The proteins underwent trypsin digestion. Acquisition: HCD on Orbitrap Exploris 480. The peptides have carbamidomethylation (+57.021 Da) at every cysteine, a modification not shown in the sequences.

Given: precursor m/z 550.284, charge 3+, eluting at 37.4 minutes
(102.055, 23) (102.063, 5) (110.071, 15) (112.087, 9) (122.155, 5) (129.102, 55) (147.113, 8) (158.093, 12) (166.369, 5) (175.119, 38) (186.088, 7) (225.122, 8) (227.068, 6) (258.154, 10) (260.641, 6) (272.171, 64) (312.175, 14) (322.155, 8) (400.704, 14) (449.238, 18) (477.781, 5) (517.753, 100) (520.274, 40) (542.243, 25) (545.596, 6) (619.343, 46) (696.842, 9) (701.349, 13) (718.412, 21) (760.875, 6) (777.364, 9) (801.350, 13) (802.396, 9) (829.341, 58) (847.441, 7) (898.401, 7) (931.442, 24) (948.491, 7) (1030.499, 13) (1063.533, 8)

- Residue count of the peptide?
  The peptide has 14 residues.

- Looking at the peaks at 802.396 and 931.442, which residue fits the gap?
  The spacing of 129.046 matches glutamate (E), whose residue mass is 129.043.

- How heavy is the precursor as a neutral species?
  Taking the proton mass 1.00728 off the m/z and then multiplying by 3 gives 1647.830 Da.

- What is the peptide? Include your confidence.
  KQDITDTEVVAHHR (99%)

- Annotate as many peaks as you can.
  102.055  imm(E)
110.071  imm(H)
112.087  imm(R-NH3)
158.093  y1-NH3
175.119  y1
225.122  y3 2+
260.641  y4 2+
312.175  y2
449.238  y3
520.274  y4
619.343  y5
696.842  y12 2+
701.349  b6
718.412  y6
760.875  y13 2+
802.396  b7
847.441  y7
931.442  b8
948.491  y8
1030.499  b9
1063.533  y9